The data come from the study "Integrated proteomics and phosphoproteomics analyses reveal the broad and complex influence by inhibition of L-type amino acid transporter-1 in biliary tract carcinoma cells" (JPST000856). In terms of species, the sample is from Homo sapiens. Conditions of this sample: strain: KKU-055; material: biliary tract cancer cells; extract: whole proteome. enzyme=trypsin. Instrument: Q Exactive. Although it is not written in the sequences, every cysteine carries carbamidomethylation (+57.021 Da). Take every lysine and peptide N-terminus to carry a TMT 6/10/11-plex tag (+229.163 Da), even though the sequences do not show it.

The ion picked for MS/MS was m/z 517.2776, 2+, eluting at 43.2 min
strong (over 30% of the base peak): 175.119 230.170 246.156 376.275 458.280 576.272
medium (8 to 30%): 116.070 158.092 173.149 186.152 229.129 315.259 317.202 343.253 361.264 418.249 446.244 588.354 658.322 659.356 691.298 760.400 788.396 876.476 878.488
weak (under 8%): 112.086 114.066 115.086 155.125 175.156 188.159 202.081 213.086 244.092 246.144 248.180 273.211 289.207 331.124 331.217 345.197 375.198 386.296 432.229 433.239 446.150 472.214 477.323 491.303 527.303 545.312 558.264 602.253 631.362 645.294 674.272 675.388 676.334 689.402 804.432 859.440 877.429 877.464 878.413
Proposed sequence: LN(deam)SNEAR - secure
Molecular formula: C39[13C]4H73N12[15N]O16
Calculated monoisotopic mass: 1032.5403 Da
Precursor error: +0.4 ppm
Matched intensity: 59%
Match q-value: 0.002
Protein match: DNA-dependent protein kinase catalytic subunit (PRKDC, P78527)
Order not fixed by the main ion series: none
Ion assignments: 112.086 = immonium R-NH3; 158.092 = y1-NH3; 175.119 = y1; 202.081 = int SN; 229.129 = y2-NH3; 230.170 = intact tag; 244.092 = int NE; 246.156 = y2; 315.259 = a1; 331.124 = int SNE; 343.253 = b1; 375.198 = y3; 446.150 = int N(deam)SNE; 458.280 = b2; 472.214 = y4-NH3; 527.303 = b3-H2O; 545.312 = b3; 558.264 = y5-H2O; 576.272 = y5; 631.362 = a4; 659.356 = b4; 674.272 = y6-NH3; 691.298 = y6; 760.400 = a5; 788.396 = b5; 859.440 = b6